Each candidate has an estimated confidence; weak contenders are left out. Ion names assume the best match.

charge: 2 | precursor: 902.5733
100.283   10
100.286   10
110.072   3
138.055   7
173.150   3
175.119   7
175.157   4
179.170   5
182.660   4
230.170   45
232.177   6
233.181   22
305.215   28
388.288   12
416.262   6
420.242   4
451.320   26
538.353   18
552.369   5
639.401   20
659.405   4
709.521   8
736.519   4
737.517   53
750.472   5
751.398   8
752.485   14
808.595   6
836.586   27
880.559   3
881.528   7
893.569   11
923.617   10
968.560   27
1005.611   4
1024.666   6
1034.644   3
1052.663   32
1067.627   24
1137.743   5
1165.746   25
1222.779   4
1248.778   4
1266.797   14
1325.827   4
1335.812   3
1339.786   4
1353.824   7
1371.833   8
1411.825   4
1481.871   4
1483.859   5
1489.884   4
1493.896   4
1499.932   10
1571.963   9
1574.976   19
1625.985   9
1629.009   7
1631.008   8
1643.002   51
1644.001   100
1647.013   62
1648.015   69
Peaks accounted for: y1 +K[TMTpro] (451.320) | y2 +S (538.353) | y3 +T (639.401) | y4 +L (752.485) | y5 +E (881.528) | y6 +S (968.560) | y7 +V (1067.627) | b1 +[TMTpro]-K[TMTpro] (737.517) | b2 +V (836.586) | b3 +S (923.617) | b4 +E (1052.663) | b5 +L (1165.746) | b6 +T (1266.797) | b7 +S (1353.824) | b4-H2O (1034.644) | b6-H2O (1248.778) | b7-H2O (1335.812) | a1 (709.521) | a2 (808.595) | a4 (1024.666) | a5 (1137.743) | a7 (1325.827) | precursor-H2O(2+) (893.569) | cleaved tag (305.215)
Interpretation: [TMTpro]-K[TMTpro]VSELTSK[TMTpro] (prob. 0.99)
Modifications: a TMTpro tag on the N-terminus, a TMTpro tag on K1 and a TMTpro tag on K8
Mass error: +1.8 ppm
Matched intensity: 40%
From protein: Golgin subfamily A member 4 (GOLGA4, Q13439)
Protein's organism: Homo sapiens
Precursor neutral mass: 1803.132 Da

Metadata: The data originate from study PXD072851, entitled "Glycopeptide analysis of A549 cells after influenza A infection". Proteins were proteolysed with trypsin. Fragmentation used: HCD.